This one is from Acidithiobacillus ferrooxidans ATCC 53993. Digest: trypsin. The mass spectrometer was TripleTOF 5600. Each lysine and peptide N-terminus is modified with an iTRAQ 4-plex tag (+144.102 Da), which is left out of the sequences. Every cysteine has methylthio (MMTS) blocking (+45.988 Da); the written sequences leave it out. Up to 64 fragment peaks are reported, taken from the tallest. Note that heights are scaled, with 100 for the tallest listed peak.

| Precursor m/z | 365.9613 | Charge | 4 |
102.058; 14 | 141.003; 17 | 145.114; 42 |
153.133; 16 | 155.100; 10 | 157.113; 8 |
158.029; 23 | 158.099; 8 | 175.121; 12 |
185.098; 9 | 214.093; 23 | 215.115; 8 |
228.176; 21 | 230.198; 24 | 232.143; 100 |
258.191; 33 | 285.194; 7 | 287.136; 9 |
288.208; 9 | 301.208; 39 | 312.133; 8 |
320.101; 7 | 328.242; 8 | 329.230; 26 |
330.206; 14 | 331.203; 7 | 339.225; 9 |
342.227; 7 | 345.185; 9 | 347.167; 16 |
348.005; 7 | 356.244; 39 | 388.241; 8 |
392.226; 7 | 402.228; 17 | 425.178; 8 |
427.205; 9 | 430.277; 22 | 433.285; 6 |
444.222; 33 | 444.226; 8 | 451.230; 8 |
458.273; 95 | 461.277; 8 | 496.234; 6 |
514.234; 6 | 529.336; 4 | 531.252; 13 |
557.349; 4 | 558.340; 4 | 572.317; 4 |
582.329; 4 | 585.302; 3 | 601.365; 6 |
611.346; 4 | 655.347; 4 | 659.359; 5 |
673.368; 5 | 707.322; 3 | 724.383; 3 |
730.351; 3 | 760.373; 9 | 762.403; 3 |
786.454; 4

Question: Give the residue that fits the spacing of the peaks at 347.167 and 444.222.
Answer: The difference is 97.055, which corresponds to proline (P), residue mass 97.053.

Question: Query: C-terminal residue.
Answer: Arginine, written R.

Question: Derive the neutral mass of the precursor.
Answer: 1459.816 Da, from (m/z − 1.00728) × 4.

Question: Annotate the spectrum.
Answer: y1 +R 175.121; y2 +G 232.143; y3 +D 347.167; y4 +P 444.222; y5 +S 531.252; y6^2+ +K 402.228; b1 +I 258.191; b2 +A 329.230; b3 +E 458.273; b4 +V 557.349; y2-NH3 215.115; y5-NH3 514.234; a1 230.198; a3 430.277; internal-TKSP 558.340; internal-KSPD 572.317

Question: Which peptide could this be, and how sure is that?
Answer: {"IAEVTKSPDGR": "99%"}

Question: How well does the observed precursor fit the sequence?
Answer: The m/z calculates to 365.9632, so the error is -5.3 ppm.